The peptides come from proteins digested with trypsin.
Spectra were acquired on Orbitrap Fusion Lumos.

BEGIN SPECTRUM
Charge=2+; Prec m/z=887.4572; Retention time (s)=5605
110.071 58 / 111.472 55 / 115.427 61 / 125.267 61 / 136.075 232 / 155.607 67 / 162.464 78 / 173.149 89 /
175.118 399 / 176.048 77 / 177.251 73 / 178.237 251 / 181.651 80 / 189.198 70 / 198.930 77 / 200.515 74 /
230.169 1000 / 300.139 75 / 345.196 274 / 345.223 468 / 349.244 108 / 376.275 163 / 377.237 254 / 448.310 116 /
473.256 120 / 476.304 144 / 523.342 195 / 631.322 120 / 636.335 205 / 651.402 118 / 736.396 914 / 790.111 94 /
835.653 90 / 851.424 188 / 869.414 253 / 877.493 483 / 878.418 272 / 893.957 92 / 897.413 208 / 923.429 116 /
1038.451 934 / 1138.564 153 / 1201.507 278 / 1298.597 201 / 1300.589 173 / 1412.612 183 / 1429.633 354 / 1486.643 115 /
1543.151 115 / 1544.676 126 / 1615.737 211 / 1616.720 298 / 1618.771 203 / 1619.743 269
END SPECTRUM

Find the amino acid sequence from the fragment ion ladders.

The precursor, m/z 887.4572 with charge state 2+, has neutral mass 1772.900 Da.

The y-ion series, read from the C-terminus, with a start of 19.018 (water plus a proton):
y1 376.275: +357.257 = K(+229.16)
y2 523.342: +147.067 = F
y3 651.402: +128.060 = Q
y5 877.493: +226.091 = possibly E + P
y7 1138.564: +261.071 = possibly C(+57.02) + T, or M(+15.99) + N
y8 1298.597: +160.033 = C(+57.02)
Intact peptide (MH+) less the final y ion: 475.31 = possibly F + V, after taking off the terminal +229.16

Reading the b ions from the N-terminus, with a proton (1.007) as the start:
b1 377.237: +376.230 = F with the terminal +229.16
b2 476.304: +99.067 = V
b3 636.335: +160.031 = C(+57.02)
b5 897.413: +261.078 = possibly C(+57.02) + T, or M(+15.99) + N

Putting the steps together: [TMT6plex]-FVC[Carbamidomethyl]<261.078><226.091>QFK[TMT6plex]. This is not a full sequence.

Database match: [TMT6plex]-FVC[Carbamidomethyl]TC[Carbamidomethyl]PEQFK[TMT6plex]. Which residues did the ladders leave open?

261.078: TC[Carbamidomethyl], 261.078 by calculation
226.091: PE, 226.095 by calculation
Calculated mass 1772.900 Da; observed 1772.900 Da.

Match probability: 99%
Annotated peaks: {"230.169": "intact tag", "349.244": "a1", "376.275": "y1", "377.237": "b1", "448.310": "a2", "476.304": "b2", "523.342": "y2", "636.335": "b3", "651.402": "y3", "869.414": "a5", "877.493": "y5", "897.413": "b5", "1138.564": "y7", "1298.597": "y8"}